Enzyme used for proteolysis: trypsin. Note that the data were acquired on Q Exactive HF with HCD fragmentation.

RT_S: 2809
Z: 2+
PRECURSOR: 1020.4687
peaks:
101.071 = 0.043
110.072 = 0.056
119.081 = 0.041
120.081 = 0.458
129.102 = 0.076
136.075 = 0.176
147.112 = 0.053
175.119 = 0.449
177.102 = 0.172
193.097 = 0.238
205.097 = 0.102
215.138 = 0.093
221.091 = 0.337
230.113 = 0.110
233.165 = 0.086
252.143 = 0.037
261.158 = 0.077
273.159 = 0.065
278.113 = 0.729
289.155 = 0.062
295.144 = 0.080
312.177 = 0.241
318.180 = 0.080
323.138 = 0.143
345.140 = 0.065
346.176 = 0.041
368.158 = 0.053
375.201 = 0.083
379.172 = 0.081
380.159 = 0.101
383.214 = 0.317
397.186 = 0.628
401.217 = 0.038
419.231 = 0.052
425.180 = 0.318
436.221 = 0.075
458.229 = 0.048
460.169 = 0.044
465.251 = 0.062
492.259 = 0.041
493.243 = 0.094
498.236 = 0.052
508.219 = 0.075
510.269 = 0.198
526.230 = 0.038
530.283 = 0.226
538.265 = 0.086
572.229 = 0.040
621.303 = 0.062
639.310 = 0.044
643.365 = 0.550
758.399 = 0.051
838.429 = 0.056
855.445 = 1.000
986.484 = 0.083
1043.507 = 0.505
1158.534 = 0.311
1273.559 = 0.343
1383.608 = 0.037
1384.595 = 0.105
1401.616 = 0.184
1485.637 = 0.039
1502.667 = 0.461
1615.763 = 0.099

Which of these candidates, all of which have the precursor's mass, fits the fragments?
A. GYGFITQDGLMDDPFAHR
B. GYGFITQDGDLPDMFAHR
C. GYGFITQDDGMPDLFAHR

Candidate C. Matched ions (b and y): 14 for A, 15 for B and 19 for C.

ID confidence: 99%
Ions assigned:
| m/z | ion |
|---|---|
| 855.445 | y7 |
| 278.113 | b3 |
| 397.186 | a4 |
| 643.365 | y5 |
| 1043.507 | y9 |
| 1502.667 | y13 |
| 120.081 | Imm-F |
| 175.119 | y1 |
| 1273.559 | y11 |
| 221.091 | b2 |
| 425.180 | b4 |
| 383.214 | y3 |
| 1158.534 | y10 |
| 312.177 | y2 |
| 193.097 | a2 |
| 530.283 | y4 |
| 510.269 | a5 |
| 1401.616 | y12 |
| 136.075 | Imm-Y |
| 177.102 | GF-CO internal |
| 230.113 | TQ internal |
| 1384.595 | y12-NH3 |
| 205.097 | GF internal |
| 1615.763 | y14 |
| 215.138 | IT internal |
| 233.165 | FI-CO internal |
| 538.265 | b5 |
| 986.484 | y8 |
| 318.180 | GFI internal |
| 261.158 | FI internal |
| 345.140 | TQD internal |
| 621.303 | b6-H2O |
| 110.072 | Imm-H |
| 368.158 | YGF internal |
| 419.231 | GFIT internal |
| 758.399 | y6 |
| 460.169 | TQDD internal |
| 639.310 | b6 |
| 101.071 | Imm-Q |
| 1485.637 | y13-NH3 |
| 1383.608 | y12-H2O |